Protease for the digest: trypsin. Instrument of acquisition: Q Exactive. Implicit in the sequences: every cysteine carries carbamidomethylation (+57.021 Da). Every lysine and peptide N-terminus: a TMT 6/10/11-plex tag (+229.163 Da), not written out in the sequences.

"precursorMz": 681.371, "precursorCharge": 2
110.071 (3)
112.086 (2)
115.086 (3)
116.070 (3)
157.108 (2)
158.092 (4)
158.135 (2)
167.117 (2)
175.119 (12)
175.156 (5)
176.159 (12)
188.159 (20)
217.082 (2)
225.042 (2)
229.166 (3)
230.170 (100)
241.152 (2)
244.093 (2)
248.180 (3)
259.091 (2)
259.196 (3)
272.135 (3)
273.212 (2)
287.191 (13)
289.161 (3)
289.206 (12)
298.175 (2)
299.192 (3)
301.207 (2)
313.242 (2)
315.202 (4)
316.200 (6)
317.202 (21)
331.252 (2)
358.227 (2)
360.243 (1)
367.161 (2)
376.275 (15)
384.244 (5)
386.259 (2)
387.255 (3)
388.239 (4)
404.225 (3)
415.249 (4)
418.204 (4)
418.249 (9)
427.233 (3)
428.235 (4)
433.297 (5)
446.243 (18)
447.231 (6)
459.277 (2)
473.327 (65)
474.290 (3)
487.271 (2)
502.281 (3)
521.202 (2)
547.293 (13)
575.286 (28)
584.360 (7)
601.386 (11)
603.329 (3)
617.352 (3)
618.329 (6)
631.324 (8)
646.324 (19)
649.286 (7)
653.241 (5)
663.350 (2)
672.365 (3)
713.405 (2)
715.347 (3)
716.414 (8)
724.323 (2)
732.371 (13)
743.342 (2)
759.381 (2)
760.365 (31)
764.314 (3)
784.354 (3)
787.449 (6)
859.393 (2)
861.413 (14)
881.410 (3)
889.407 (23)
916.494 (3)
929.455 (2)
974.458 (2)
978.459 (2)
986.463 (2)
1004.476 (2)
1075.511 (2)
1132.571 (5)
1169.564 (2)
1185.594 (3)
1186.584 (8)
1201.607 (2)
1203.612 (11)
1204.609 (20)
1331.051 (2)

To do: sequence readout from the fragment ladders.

The precursor ion at m/z 681.371 carries charge 2+, so its neutral mass is 1360.727 Da.

y-ion series, C-terminus onward, starting at 19.018 (water plus a proton):
y1 376.275: +357.257 = K(+229.16)
y2 473.327: +97.052 = P
y4 716.414: +243.087 = maybe D + Q, or E + N, or G + W; order not shown
y5 787.449: +71.035 = A
y6 916.494: +129.045 = E
End of the y ladder to MH+: 445.24 = maybe D + T, or E + S, after taking off the terminal +229.16; order not shown

b series (read from the N-terminus; start 1.007, a proton):
b1 317.202: +316.195 = S with the terminal +229.16
b2 446.243: +129.041 = E
b3 575.286: +129.043 = E
b4 646.324: +71.038 = A
b5 760.365: +114.041 = N
b6 889.407: +129.042 = E
b7 986.463: +97.056 = P
End of the b ladder to MH+ - H2O: 357.26 = K(+229.16)

We match the spectrum to SEEANEPK, calculated mass 1360.724 Da.

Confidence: high, 99%
Assignments:
ion	m/z
intact tag	230.170
a1	289.206
b1	317.202
y1	376.275
a2	418.249
b2-H2O	428.235
b2	446.243
y2	473.327
a3	547.293
b3	575.286
y3-H2O	584.360
a4	618.329
b4	646.324
precursor-H2O++	672.365
y4	716.414
a5	732.371
b5-NH3	743.342
b5	760.365
y5	787.449
a6	861.413
b6	889.407
y6	916.494
b7	986.463
Likely co-fragmented peptide: GPPPPPGDENR [z=2] - y1 175.119, y2 289.161, b2 384.244, y3 418.204, y7 784.354, y8 881.410, y9 978.459, y10 1075.511